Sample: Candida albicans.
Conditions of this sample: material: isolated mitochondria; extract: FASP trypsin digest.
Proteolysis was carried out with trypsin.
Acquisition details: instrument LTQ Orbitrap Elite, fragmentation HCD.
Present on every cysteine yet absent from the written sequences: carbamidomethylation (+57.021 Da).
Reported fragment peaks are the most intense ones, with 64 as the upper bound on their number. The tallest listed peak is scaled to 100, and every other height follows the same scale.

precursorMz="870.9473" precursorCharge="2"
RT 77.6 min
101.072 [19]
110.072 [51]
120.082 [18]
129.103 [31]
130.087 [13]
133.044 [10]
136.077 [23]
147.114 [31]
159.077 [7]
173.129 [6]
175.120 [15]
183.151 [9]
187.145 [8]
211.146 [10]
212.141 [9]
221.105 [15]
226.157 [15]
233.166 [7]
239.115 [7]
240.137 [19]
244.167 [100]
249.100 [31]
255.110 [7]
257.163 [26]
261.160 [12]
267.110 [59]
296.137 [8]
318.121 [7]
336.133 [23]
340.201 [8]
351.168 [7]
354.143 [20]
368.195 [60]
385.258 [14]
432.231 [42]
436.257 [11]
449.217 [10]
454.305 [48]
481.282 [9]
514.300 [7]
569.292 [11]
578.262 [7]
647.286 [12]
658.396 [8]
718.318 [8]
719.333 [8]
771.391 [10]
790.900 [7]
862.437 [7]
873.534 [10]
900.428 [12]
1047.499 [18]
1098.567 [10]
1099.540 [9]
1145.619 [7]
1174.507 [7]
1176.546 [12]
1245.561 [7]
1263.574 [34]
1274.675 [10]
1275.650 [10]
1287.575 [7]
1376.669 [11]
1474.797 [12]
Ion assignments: 110.072 = imm. H, 129.103 = y1-18, 130.087 = y1-17, 136.077 = imm. Y, 147.114 = y1, 159.077 = internal TG, 183.151 = internal IP-28, 211.146 = internal IP, 226.157 = y2-18, 239.115 = a2, 244.167 = y2, 249.100 = b2-18, 267.110 = b2, 336.133 = b3-18, 354.143 = b3, 449.217 = b4-18, 454.305 = y4, 578.262 = b5-18, 862.437 = precursor-17(2+), 1145.619 = y11, 1174.507 = b11, 1274.675 = y12, 1474.797 = y14
Sequence: EHSIETGYAEGIPLPK [0.99]
Mods: none; Monoisotopic mass: 1739.8730 Da; Precursor error: +4.0 ppm; Share of listed intensity explained: 50%; Bond coverage: 8 of 15; Source protein: Mitochondrial 37S ribosomal protein PET123 (CAALFM_C600550WA, Q59NG6); Organism: Candida albicans